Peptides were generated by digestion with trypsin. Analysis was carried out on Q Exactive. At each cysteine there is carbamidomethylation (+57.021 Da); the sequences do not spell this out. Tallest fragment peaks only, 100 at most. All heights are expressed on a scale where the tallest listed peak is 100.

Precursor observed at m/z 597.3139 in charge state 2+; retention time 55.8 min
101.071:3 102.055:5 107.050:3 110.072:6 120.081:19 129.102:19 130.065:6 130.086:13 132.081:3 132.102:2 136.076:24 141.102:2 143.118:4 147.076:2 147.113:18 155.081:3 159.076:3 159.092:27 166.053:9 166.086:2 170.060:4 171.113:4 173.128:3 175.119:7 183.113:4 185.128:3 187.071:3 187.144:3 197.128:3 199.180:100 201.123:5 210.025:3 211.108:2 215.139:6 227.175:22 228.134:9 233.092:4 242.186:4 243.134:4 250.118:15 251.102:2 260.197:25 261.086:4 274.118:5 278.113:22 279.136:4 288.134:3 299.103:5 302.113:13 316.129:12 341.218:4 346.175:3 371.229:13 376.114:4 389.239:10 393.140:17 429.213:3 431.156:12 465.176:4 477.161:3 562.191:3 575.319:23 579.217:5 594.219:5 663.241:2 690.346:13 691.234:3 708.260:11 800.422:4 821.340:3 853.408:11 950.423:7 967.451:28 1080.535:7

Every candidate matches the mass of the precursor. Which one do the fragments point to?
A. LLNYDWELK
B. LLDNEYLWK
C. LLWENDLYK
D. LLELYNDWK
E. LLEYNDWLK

LLNYDWELK, labeled A. b and y ions with a match: 10 for A, 4 for B, 4 for C, 4 for D and 5 for E.

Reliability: high
Labelled peaks: a2+ = 199.18; y7+ = 967.45; imm W = 159.09; y2+ = 260.20; imm Y = 136.08; y4+ = 575.32; internal NY = 278.11; b2+ = 227.18; y1-H2O+ = 129.10; y1+ = 147.11; internal NYD = 393.14; internal NY-CO = 250.12; internal DW = 302.11; y1-NH3+ = 130.09; y5+ = 690.35; y3-H2O+ = 371.23; internal DWE = 431.16; internal WE = 316.13; y6+ = 853.41; y3+ = 389.24; internal LN = 228.13; y7-NH3+ = 950.42; y8+ = 1080.54; internal EL-CO = 215.14; internal NYDW = 579.22; internal DW-CO = 274.12; internal YDWE = 594.22; imm E = 102.06; b3+ = 341.22; internal YDW = 465.18; internal EL = 243.13; y2-H2O+ = 242.19; internal WEL = 429.21; internal WE-CO = 288.13